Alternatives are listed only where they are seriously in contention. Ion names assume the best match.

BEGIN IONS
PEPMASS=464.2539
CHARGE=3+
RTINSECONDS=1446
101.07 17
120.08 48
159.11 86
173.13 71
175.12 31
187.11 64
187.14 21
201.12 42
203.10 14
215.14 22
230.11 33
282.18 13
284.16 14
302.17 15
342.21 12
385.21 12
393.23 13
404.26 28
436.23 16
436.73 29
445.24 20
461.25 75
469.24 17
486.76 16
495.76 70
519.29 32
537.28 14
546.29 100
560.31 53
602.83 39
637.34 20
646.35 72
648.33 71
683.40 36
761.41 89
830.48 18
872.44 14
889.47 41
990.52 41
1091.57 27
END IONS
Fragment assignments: 546.29 -> y9(2+) | 761.41 -> y6 | 159.11 -> a2 | 646.35 -> y11(2+) | 648.33 -> y5 | 173.13 -> internal-SL-CO | 495.76 -> y8(2+) | 187.11 -> b2 | 201.12 -> internal-SL | 990.52 -> y8 | 889.47 -> y7 | 602.83 -> y10(2+) | 230.11 -> internal-TQ | 519.29 -> y4 | 175.12 -> y1 | 436.73 -> y7-NH3(2+) | 404.26 -> y3 | 1091.57 -> y9 | 215.14 -> internal-LT | 187.14 -> internal-LT-CO | 637.34 -> y11-H2O(2+) | 445.24 -> y7(2+) | 101.07 -> imm. Q | 486.76 -> y8-H2O(2+) | 436.23 -> y7-H2O(2+) | 302.17 -> internal-SLT | 203.10 -> internal-TT | 537.28 -> y9-H2O(2+) | 284.16 -> internal-SLT-H2O | 872.44 -> y7-NH3 | 282.18 -> b3-H2O
Candidate peptides: {"VSLTTQLEDTKR": "highly likely, 90%"}
PTMs: none
Molecular formula: C58H103N17O22
Intensity explained: 81%
Backbone bonds with an ion: 10 of 11
From protein: Myosin heavy chain, muscle (PSYICH_LOCUS1747, A0A9P0CBR1)
Precursor neutral mass: 1389.740 Da

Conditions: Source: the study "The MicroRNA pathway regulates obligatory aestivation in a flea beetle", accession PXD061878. In terms of species, the sample is from Psylliodes chrysocephalus. Recorded for this sample: material: whole body, adult females (pool of 4). Proteins were proteolysed with trypsin. The instrument was Q Exactive, and the fragmentation method was HCD.